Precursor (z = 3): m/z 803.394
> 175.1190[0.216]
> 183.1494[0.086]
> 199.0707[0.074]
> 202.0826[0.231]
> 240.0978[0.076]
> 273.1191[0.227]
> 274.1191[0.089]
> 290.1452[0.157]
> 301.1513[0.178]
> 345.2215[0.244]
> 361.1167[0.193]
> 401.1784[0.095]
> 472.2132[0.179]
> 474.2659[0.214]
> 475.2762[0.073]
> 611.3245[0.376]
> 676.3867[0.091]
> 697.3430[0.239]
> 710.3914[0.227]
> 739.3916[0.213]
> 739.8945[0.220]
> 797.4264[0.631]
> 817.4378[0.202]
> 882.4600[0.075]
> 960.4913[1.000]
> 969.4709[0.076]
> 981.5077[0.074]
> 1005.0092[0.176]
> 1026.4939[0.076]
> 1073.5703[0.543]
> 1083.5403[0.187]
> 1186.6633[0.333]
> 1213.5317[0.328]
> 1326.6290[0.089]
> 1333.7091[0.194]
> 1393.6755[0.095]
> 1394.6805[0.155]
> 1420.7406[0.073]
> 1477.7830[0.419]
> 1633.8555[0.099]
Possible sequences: {"SGQQAC[Propionamide]EGVGSFLLYSVHEGIR": "99%"}
Modified residues: propionamide on C6; Theoretical neutral mass: 2407.1590 Da; Matched intensity: 71%; Cleavages seen: 16 of 21; From protein: Prolow-density lipoprotein receptor-related protein 1 (LRP1, Q07954); Residues: 1881-1902; Taxon: Homo sapiens; Observed mass: 2407.160 Da; Order not fixed by the main ion series: S1-Q3, C6-E7, G8-V9, G20-I21
Fragment matches:
> 175.1190[0.216] y1
> 183.1494[0.086] n/a
> 199.0707[0.074] n/a
> 202.0826[0.231] n/a
> 240.0978[0.076] n/a
> 273.1191[0.227] b3
> 274.1191[0.089] n/a
> 290.1452[0.157] n/a
> 301.1513[0.178] int GVGS
> 345.2215[0.244] y3
> 361.1167[0.193] int C[Propionamide]EG
> 401.1784[0.095] b4
> 472.2132[0.179] b5
> 474.2659[0.214] y4
> 475.2762[0.073] n/a
> 611.3245[0.376] y5
> 676.3867[0.091] n/a
> 697.3430[0.239] n/a
> 710.3914[0.227] y6
> 739.3916[0.213] y13²⁺
> 739.8945[0.220] y13²⁺+i
> 797.4264[0.631] y7
> 817.4378[0.202] y15²⁺
> 882.4600[0.075] n/a
> 960.4913[1.000] y8
> 969.4709[0.076] n/a
> 981.5077[0.074] n/a
> 1005.0092[0.176] n/a
> 1026.4939[0.076] n/a
> 1073.5703[0.543] y9
> 1083.5403[0.187] n/a
> 1186.6633[0.333] y10
> 1213.5317[0.328] n/a
> 1326.6290[0.089] n/a
> 1333.7091[0.194] y11
> 1393.6755[0.095] n/a
> 1394.6805[0.155] n/a
> 1420.7406[0.073] y12
> 1477.7830[0.419] y13
> 1633.8555[0.099] y15

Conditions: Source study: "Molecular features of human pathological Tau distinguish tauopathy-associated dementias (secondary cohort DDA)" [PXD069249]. The sample derives from Homo sapiens. Sample details: material: brain tissue, Brodmann area 39; extract: sarkosyl-insoluble fraction; clinical group: progressive supranuclear palsy. Protein cleavage by trypsin. Recorded with HCD fragmentation (instrument: Q Exactive HF).